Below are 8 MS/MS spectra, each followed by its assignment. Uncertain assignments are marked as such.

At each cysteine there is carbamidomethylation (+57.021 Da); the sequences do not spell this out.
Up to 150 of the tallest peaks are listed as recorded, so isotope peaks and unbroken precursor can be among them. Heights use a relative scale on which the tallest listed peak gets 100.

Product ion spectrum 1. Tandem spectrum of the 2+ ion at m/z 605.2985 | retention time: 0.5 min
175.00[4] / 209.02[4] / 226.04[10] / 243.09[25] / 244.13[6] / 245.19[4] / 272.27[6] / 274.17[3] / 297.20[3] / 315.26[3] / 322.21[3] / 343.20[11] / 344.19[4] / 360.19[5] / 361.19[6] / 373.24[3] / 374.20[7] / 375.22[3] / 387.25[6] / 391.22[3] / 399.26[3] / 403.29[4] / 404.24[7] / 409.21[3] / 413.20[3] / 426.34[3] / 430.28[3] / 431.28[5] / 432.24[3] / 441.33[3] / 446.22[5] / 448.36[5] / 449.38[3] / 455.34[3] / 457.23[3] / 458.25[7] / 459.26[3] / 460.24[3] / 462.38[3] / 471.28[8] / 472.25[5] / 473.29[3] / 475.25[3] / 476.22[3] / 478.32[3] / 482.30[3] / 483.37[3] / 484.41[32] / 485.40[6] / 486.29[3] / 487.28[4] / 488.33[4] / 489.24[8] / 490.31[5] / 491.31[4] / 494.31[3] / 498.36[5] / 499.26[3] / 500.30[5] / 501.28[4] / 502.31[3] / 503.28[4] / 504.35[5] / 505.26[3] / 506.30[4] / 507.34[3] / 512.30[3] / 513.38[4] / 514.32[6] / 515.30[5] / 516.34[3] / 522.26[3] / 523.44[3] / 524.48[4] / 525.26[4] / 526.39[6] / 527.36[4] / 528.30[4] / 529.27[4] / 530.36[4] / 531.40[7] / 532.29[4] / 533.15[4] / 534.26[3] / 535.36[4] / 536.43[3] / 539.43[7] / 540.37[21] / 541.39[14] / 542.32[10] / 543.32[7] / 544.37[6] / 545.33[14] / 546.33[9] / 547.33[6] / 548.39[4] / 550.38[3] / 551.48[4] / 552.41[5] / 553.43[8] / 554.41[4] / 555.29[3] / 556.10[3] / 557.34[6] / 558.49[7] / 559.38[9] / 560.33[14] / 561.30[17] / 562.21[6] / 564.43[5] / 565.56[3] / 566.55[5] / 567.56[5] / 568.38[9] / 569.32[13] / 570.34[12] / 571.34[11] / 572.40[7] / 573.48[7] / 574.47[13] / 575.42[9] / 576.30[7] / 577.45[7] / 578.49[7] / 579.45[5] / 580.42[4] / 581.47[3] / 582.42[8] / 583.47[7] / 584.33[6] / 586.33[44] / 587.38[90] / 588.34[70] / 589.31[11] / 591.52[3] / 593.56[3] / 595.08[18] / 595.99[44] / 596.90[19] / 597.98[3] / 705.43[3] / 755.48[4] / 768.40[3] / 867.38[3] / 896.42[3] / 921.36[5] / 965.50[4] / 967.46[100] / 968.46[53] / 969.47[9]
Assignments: {"343.20": "y3 +APR", "471.28": "y4 +Q", "967.46": "y9", "484.41": "y9++", "243.09": "b2 +NQ", "867.38": "b8", "226.04": "b2-NH3", "595.99": "precursor-H2O++", "968.46": "y9 iso1"}
First choice: NQPDGNLQAPR (80%)

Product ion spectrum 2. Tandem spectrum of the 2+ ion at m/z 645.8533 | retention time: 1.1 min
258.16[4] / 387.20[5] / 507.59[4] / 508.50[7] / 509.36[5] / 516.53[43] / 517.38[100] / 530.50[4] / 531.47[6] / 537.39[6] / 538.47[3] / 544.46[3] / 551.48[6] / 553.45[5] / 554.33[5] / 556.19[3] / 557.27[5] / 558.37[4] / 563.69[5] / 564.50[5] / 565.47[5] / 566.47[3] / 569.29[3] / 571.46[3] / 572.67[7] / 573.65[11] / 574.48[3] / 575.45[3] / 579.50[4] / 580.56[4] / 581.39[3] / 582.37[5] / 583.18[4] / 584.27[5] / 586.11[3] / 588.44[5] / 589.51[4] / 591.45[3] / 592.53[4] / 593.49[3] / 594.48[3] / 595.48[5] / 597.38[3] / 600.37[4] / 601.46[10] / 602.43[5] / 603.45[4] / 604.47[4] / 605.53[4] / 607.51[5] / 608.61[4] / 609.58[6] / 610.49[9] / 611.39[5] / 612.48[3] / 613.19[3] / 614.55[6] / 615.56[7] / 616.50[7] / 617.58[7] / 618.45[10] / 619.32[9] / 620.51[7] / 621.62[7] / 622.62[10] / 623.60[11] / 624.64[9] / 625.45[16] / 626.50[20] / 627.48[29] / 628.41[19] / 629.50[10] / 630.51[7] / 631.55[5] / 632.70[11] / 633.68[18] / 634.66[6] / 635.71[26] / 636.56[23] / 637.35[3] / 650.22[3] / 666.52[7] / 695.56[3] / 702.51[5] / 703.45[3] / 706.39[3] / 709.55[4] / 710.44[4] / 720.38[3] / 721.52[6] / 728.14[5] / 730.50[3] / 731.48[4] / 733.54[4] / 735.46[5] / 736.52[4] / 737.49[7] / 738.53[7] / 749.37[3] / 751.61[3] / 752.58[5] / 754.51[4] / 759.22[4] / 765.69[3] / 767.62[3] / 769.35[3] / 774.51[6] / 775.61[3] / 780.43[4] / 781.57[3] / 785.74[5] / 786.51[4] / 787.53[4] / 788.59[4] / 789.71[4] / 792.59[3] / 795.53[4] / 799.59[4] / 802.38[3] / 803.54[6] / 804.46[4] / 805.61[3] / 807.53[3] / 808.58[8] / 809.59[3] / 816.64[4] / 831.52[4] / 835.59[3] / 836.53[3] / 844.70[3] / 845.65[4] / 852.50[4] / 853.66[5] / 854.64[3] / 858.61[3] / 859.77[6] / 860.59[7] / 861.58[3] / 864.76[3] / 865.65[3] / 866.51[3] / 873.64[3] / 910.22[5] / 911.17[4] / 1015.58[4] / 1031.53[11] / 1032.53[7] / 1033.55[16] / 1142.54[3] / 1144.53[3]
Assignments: {"551.48": "y4", "622.62": "y5 +A", "1033.55": "y9", "517.38": "y9++", "258.16": "b3 +SLG", "1031.53": "b10", "516.53": "b10++", "1032.53": "b10 iso1"}
First choice: SLGPQDAAKYLK (25%)

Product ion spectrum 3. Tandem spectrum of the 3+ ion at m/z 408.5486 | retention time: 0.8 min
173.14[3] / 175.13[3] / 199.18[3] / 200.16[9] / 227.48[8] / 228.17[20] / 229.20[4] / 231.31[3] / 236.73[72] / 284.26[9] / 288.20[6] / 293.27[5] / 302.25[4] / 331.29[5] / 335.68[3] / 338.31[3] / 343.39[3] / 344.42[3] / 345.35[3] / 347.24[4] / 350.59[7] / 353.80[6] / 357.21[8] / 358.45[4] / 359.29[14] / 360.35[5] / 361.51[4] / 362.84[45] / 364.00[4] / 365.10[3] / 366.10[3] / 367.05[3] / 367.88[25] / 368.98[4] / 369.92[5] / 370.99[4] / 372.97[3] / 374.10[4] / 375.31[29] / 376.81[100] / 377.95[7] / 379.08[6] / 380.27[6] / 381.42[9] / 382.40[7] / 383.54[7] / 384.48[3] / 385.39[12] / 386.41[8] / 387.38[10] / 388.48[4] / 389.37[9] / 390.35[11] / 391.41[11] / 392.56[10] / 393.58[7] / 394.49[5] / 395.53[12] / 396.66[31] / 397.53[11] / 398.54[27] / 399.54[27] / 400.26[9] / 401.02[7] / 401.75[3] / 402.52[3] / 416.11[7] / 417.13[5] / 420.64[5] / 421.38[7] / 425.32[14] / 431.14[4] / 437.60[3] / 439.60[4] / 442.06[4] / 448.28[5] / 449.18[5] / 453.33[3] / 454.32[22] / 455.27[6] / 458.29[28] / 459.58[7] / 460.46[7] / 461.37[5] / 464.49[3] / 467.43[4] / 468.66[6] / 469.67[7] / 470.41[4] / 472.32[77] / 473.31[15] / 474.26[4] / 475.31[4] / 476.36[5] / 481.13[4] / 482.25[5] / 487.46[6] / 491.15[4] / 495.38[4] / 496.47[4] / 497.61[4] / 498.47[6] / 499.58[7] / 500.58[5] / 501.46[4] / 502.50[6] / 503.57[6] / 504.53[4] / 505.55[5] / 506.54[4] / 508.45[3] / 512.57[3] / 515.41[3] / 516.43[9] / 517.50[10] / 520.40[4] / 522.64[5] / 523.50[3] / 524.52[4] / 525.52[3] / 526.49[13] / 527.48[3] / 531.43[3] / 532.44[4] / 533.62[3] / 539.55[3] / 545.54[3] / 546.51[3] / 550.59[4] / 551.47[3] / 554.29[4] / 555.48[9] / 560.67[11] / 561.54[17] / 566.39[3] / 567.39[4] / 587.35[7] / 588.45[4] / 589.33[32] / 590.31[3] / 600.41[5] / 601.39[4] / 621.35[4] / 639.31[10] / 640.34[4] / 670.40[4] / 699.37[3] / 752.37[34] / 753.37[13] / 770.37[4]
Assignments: {"175.13": "y1 +R", "288.20": "y2 +I", "375.31": "y3 +S", "472.32": "y4 +P", "236.73": "y4++", "526.49": "y9++", "639.31": "b6", "752.37": "b7 +L", "376.81": "b7++", "425.32": "b8++ +P", "357.21": "y3-H2O", "454.32": "y4-H2O", "367.88": "b7-H2O++", "516.43": "b10-H2O++", "473.31": "y4 iso1", "640.34": "b6 iso1", "753.37": "b7 iso1"}
First choice: GDLHTDLPSIR (98%)
Modified residues: none
Calculated mass: 1222.6306 Da
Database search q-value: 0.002

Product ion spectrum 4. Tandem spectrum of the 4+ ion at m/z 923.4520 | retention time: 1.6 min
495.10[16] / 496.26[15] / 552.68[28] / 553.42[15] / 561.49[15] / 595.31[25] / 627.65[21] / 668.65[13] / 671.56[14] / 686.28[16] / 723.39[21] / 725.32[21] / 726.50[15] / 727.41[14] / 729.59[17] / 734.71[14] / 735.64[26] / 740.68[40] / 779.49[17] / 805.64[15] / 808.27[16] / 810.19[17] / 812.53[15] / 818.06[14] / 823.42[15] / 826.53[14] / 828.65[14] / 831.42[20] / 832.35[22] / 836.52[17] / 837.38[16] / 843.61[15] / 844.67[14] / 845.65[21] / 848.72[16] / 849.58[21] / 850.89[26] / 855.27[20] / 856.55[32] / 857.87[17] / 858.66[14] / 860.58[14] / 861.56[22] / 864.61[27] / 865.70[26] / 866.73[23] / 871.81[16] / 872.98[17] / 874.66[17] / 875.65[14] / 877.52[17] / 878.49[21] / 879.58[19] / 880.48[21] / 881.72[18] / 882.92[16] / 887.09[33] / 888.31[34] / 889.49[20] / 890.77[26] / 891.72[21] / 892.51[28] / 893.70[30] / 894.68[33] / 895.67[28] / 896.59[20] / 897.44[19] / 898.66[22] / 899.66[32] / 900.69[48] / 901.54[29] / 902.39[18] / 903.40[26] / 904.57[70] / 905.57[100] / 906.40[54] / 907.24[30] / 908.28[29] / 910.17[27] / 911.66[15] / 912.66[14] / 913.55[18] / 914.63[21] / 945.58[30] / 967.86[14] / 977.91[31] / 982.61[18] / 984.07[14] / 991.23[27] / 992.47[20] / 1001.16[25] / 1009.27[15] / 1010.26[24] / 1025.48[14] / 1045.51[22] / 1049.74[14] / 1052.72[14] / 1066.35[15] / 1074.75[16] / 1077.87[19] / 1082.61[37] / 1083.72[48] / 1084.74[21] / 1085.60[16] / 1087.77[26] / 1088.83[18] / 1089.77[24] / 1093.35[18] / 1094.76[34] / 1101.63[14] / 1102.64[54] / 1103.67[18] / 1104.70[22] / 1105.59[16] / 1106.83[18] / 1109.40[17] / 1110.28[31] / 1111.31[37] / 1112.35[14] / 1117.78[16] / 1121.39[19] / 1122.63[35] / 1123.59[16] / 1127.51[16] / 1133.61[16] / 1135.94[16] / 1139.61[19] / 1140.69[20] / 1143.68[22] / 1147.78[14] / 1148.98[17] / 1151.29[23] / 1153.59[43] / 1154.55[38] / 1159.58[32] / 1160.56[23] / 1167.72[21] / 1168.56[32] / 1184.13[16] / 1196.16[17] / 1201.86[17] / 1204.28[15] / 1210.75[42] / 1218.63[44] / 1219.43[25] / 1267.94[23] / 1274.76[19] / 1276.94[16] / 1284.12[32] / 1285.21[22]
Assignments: no ion series assigned
First choice: none found

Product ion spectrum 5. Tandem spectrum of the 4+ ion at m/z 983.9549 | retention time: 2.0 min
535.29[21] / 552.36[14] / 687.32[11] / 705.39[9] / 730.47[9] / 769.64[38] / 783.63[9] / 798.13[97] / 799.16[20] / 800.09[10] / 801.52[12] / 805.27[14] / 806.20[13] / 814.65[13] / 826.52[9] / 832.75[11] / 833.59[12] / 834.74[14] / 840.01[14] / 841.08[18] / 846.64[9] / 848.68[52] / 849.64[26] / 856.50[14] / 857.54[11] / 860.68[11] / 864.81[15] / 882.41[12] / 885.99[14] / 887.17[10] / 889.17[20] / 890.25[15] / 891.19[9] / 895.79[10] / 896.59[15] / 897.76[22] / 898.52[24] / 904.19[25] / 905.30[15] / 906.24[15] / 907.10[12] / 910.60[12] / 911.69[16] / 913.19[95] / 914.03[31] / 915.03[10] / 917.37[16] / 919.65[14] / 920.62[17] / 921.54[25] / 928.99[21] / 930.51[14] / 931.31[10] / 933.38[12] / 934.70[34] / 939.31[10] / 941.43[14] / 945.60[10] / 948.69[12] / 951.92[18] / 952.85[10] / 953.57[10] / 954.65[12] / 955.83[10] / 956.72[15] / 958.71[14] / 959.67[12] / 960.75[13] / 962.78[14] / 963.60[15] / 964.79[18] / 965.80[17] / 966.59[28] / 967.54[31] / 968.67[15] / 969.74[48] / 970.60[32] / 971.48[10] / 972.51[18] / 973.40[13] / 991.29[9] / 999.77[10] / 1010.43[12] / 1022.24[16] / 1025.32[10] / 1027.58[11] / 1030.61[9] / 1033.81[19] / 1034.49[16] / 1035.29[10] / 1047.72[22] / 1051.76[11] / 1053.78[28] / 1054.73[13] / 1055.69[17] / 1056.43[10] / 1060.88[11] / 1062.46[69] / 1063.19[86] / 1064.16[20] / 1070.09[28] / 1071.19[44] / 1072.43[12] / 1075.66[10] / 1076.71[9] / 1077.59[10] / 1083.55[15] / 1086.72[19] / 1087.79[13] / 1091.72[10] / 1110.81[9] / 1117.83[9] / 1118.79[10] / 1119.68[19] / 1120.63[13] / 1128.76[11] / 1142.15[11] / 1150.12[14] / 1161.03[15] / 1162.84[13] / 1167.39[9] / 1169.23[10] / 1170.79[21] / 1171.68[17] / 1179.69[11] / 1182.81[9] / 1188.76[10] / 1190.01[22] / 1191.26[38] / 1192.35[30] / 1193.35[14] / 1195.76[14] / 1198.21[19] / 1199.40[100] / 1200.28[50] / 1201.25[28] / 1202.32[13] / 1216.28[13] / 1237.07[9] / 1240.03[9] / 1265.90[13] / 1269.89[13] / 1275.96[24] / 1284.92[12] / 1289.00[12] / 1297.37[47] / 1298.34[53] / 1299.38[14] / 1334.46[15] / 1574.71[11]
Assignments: {"769.64": "y14++", "798.13": "y15++ +G", "848.68": "y16++ +T", "913.19": "y17++ +E", "969.74": "y18++ +L", "1062.46": "y20++ +GE", "1269.89": "y24++", "896.59": "y7 or b19-H2O++"}
First choice: SVNSMGLGM[Oxidation]MGGGSLDDALGELETGSADAVVVLENDLHR (35%); or SVNSM[Oxidation]GLGMMGGGSLDDALGELETGSADAVVVLENDLHR (25%); or SVNSMGLGMM[Oxidation]GGGSLDDALGELETGSADAVVVLENDLHR (25%)
The site of the modification is ambiguous.

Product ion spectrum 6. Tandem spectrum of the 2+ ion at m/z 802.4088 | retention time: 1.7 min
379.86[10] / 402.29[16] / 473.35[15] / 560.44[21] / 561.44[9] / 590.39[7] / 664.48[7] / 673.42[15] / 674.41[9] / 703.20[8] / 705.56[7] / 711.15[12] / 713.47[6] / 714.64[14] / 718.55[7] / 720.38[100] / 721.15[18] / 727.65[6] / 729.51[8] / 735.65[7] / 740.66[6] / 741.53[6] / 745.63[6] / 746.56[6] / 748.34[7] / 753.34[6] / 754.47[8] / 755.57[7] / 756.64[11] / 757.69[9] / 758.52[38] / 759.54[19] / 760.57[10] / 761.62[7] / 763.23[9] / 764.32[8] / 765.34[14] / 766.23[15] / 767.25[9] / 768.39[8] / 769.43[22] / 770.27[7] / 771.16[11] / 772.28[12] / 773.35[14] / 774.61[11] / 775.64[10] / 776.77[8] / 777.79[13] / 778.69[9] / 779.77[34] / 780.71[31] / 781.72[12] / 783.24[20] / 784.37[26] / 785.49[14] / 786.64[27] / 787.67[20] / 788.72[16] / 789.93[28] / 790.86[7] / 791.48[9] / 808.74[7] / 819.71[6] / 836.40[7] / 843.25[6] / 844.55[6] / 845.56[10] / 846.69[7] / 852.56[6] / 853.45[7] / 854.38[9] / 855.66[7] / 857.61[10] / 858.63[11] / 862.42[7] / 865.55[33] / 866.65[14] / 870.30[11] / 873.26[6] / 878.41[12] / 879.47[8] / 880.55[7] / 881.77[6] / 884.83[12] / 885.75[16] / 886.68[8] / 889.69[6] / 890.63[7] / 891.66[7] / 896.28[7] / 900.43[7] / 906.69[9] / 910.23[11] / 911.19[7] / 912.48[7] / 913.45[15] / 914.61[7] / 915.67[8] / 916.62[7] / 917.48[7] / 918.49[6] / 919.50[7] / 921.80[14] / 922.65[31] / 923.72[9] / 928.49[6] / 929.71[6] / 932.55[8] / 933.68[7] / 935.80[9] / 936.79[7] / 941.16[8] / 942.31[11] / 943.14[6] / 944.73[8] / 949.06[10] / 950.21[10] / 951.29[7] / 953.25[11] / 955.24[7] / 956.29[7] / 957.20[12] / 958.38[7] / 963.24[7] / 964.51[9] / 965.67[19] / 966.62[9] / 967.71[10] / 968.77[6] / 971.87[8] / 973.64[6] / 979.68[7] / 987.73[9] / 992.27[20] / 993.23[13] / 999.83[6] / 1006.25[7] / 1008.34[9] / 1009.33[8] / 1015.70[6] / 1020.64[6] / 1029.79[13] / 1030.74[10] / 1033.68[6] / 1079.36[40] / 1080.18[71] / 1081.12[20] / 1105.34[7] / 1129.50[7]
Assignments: no ion series assigned
First choice: unknown

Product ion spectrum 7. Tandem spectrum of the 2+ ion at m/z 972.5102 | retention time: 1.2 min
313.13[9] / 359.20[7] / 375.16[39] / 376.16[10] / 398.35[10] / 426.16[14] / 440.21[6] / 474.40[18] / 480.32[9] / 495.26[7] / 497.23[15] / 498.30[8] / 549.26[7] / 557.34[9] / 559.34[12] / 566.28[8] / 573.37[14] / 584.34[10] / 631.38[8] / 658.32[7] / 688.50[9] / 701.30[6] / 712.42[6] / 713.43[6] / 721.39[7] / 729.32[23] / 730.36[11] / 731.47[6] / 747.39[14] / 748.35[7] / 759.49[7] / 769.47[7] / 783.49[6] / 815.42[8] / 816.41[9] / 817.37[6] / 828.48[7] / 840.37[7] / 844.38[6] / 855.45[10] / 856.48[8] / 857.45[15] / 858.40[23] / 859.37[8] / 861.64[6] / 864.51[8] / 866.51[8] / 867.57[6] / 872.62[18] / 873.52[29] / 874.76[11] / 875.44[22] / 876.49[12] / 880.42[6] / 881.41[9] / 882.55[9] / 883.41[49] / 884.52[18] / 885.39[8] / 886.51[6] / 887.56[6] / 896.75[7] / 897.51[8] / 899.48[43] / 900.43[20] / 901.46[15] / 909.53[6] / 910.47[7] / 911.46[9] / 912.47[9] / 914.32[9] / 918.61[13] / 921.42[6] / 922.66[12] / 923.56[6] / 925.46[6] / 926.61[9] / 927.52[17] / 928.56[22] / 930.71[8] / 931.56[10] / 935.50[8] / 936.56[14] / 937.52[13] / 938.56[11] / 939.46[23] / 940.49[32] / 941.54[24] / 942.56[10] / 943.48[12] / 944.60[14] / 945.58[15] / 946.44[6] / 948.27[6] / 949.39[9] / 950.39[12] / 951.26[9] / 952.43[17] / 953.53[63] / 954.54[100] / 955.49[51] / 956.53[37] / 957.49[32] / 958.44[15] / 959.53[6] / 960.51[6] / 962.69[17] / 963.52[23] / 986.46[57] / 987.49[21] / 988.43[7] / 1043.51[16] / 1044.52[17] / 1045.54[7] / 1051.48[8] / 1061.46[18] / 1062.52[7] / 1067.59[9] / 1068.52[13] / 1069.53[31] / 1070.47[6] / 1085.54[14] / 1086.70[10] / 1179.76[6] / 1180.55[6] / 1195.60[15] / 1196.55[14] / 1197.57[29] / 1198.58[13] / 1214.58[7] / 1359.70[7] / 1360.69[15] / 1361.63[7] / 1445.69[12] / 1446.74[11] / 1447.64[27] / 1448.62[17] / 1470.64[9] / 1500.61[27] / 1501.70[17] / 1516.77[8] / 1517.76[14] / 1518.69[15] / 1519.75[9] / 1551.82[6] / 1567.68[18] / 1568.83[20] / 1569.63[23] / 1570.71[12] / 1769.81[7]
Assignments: no ion series assigned
First choice: unassigned

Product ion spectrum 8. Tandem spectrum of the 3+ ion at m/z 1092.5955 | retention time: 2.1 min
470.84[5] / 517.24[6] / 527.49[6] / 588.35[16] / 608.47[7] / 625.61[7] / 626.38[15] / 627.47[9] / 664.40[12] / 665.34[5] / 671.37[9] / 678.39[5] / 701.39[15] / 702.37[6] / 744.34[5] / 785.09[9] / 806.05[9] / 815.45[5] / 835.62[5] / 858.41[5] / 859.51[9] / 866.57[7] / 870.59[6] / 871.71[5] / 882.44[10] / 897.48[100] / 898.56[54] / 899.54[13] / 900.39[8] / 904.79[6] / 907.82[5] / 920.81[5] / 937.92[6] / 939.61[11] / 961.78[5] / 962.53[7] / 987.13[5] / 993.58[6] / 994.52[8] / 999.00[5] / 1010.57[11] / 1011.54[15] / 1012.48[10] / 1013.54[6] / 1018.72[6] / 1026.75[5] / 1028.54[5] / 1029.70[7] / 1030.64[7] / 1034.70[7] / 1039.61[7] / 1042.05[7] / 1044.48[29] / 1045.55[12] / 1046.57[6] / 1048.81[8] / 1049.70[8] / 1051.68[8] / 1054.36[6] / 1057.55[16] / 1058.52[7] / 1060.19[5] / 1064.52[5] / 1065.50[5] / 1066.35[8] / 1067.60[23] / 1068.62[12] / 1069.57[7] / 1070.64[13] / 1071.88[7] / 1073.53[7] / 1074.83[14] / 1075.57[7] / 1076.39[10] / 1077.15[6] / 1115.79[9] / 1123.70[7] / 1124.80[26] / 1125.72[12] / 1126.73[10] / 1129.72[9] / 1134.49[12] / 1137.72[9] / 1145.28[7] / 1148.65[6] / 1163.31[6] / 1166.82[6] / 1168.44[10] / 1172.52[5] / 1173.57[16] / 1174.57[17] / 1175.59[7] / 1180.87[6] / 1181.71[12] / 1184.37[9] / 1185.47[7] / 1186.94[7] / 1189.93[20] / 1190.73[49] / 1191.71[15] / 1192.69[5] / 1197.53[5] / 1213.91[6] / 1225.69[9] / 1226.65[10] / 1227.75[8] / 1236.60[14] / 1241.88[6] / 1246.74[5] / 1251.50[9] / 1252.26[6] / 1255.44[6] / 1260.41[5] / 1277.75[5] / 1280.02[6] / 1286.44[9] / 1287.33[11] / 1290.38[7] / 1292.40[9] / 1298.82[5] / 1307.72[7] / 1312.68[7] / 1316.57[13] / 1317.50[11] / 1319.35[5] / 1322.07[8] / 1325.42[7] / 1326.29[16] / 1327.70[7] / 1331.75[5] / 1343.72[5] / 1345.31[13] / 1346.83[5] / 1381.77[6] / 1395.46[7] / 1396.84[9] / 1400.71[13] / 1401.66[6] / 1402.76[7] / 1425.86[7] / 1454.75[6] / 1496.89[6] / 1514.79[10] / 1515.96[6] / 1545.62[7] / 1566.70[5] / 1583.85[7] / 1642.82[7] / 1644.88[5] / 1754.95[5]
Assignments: no ion series assigned
First choice: no confident match

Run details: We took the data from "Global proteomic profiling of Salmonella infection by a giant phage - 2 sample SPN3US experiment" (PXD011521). Digestion: trypsin. The mass spectrometer was LTQ Orbitrap Velos. Expect fragment mass errors of up to 0.5 m/z.